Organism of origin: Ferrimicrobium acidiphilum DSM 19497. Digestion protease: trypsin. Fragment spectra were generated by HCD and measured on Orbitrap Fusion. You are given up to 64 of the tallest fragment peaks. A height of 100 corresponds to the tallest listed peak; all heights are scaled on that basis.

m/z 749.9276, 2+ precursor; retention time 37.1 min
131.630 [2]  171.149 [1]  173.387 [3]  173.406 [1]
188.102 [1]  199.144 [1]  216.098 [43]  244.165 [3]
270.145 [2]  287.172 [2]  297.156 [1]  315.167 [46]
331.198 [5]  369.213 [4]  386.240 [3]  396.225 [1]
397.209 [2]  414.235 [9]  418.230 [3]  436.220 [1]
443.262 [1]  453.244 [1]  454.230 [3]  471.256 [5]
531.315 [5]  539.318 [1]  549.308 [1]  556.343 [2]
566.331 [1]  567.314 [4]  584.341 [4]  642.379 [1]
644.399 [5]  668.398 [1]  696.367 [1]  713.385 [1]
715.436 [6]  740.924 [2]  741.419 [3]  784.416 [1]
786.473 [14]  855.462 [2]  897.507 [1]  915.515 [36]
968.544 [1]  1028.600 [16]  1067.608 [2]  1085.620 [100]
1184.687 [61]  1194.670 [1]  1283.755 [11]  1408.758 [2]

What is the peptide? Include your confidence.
{"TNVVGIEAAILSSPK": "confident, 99%"}

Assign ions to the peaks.
int. VV-CO	171.149
a2	188.102
int. VV	199.144
b2	216.098
y2	244.165
a3	287.172
b3-H2O	297.156
b3	315.167
y3	331.198
a4	386.240
b4-H2O	396.225
b4-NH3	397.209
b4	414.235
y4	418.230
a5	443.262
b5-H2O	453.244
b5-NH3	454.230
b5	471.256
y5	531.315
a6	556.343
b6-H2O	566.331
b6-NH3	567.314
b6	584.341
y13++	642.379
y6	644.399
b7	713.385
y7	715.436
prec-H2O++	740.924
prec-NH3++	741.419
b8	784.416
y8	786.473
b9	855.462
y9-H2O	897.507
y9	915.515
b10	968.544
y10	1028.600
y11-H2O	1067.608
y11	1085.620
y12	1184.687
y13	1283.755

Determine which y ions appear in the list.
y2, y3, y4, y5, y6, y7, y8, y9, y10, y11, y12 and y13.

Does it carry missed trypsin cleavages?
It has none.

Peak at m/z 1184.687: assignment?
Peak m/z 1184.687 -> y12: the last 12 residues (VGIEAAILSSPK), charge 1+.

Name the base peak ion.
m/z 1085.620 is due to y11, that is, the last 11 residues (GIEAAILSSPK), charge 1+.